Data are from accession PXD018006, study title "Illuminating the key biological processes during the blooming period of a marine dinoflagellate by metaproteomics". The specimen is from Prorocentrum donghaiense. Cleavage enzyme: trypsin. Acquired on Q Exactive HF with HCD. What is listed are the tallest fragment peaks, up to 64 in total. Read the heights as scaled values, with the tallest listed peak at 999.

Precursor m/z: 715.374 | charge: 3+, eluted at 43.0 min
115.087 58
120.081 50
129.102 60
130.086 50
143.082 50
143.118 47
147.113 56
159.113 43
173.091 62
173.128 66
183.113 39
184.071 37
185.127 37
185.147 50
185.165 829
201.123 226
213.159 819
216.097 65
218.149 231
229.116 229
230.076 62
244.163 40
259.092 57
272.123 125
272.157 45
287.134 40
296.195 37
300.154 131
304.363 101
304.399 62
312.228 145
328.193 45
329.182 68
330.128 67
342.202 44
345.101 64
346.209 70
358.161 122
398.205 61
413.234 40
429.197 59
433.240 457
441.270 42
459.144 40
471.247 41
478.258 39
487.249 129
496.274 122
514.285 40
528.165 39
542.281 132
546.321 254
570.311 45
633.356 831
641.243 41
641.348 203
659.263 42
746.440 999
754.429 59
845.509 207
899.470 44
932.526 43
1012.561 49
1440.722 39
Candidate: LVVEEALNDDNSVISLSQAK
Certainty: almost certain
Modifications: none
Monoisotopic mass: 2143.1008 Da
Matched intensity: 76%
Bond coverage: 14 of 19
Precursor neutral mass: 2143.100 Da
What each peak is: y(1) +K (147.113); y(2) +A (218.149); y(3) +Q (346.209); y(4) +S (433.240); y(5) +L (546.321); y(6) +S (633.356); y(7) +I (746.440); y(8) +V (845.509); b(2) +LV (213.159); b(3) +V (312.228); b(4) +E (441.270); b(5) +E (570.311); b(6) +A (641.348); b(7) +L (754.429); y(1)-H2O (129.102); y(1)-NH3 (130.086); y(2)-NH3 (201.123); y(3)-NH3 (329.182); a(2) (185.165); int. AL (185.127); int. SQ (216.097); int. VE (229.116); int. ND (230.076); int. EE (259.092); int. SQA (287.134); int. EEA (330.128); int. NDD (345.101); int. VEE (358.161); int. VEEA (429.197); int. NDDN (459.144)